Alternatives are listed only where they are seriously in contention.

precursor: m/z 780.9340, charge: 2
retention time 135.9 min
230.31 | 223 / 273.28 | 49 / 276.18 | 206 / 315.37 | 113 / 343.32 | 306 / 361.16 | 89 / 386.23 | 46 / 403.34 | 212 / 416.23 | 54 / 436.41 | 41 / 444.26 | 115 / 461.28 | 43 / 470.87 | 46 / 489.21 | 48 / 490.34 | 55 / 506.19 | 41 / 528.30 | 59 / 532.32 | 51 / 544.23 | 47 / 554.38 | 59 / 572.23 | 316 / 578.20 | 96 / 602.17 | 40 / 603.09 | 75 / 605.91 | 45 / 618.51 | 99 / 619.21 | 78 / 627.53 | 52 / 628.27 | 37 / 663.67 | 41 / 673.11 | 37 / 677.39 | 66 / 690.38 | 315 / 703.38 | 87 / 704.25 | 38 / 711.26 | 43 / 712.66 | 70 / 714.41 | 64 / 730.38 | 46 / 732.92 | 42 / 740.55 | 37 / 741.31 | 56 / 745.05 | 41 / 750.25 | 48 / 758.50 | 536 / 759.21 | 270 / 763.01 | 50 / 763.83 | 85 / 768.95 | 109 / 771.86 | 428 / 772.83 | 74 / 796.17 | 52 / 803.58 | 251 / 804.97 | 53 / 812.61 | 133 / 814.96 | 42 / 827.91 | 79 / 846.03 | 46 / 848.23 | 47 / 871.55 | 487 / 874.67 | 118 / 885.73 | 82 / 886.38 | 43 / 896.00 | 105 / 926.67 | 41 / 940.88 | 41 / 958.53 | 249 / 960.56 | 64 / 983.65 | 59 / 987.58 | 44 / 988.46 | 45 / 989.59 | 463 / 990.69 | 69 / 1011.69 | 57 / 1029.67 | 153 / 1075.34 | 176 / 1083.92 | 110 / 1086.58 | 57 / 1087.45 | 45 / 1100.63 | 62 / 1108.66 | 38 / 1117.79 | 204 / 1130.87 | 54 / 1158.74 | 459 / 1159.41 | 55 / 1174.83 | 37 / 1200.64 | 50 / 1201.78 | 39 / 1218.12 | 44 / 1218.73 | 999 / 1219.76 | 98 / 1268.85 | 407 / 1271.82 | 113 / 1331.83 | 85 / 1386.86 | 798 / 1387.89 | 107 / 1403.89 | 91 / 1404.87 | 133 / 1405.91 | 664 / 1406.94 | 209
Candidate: [TMT6plex]-ITQWLSAELDR (99%)
PTMs: a TMT 6/10/11-plex tag on the N-terminus | Bonds covered: 10 of 10 | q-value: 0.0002 | Protein's organism: Paratrimastix pyriformis | Observed mass: 1559.853 Da | Order not fixed by the main ion series: none
Fragment ions: y2-NH3+ 273.28, a1+ 315.37, b1+ 343.32, y3-NH3+ 386.23, y3+ 403.34, b2+ 444.26, y4+ 532.32, b3-H2O+ 554.38, y6+ 690.38, b4-H2O+ 740.55, b4+ 758.50, p-H2O++ 771.86, y7+ 803.58, b5+ 871.55, b6+ 958.53, y8+ 989.59, y8+ iso1 990.69, b7-H2O+ 1011.69, b7+ 1029.67, y9-NH3+ 1100.63, y9+ 1117.79, b8+ 1158.74, y10-H2O+ 1200.64, y10-H2O+ iso1 1201.78, y10+ 1218.73, y10+ iso1 1219.76, b9+ 1271.82, b10+ 1386.86, b10+ iso1 1387.89

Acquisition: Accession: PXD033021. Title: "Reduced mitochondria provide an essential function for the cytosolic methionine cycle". The sample was sourced from Paratrimastix pyriformis. Sample conditions: material: cells; tmt channels: differential centrifugation subcellular fractions (LOPIT). Proteins were proteolysed with trypsin. Instrument: Orbitrap Fusion (fragmentation by CID). Fragments were measured at unit resolution, so match them within 0.5 m/z.